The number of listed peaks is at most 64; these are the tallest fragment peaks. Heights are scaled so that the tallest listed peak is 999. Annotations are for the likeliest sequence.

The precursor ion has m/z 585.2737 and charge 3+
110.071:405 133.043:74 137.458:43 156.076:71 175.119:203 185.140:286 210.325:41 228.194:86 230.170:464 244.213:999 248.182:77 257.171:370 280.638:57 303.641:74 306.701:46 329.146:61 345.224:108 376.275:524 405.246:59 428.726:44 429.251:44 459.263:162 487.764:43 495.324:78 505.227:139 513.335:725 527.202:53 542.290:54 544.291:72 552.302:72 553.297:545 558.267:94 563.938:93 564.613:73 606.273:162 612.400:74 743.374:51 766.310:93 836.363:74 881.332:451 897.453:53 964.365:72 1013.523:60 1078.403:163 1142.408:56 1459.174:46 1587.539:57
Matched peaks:
- y1, 376.28
- y2, 513.34
- y2^2, 257.17
- y3, 612.40
- y3^2, 306.70
- b2, 505.23
- b3, 606.27
- b4, 766.31
- b5, 881.33
- b7, 1142.41
- y2-H2O, 495.32
- y5-NH3^2, 428.73
- b6-CH4SO, 964.37
- parent-CH4SO^3, 563.94
- imm(H), 110.07
- imm(C(cam)), 133.04
- tag ion, 230.17
Interpretation: [TMT6plex]-C[Carbamidomethyl]DTC[Carbamidomethyl]DM[Oxidation]NVHK[TMT6plex]
Chance of being right: 0.99
Could also be: none
Elemental formula: C64[13C]8H118N18[15N]2O24S3
Calculated mass: 1752.7999 Da
Error: -0.4 ppm
Bonds covered: 7 of 9
Measured neutral mass: 1752.799 Da
Order not shown by the fragments: C1-D2, M6-N7

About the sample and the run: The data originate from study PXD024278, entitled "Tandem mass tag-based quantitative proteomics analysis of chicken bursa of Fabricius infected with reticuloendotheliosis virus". Taxon: Gallus gallus. Conditions of this sample: strain: specific-pathogen-free chicken; material: bursa of Fabricius; fraction: 5. Digestion enzyme: trypsin. Acquisition: HCD on Q Exactive Plus.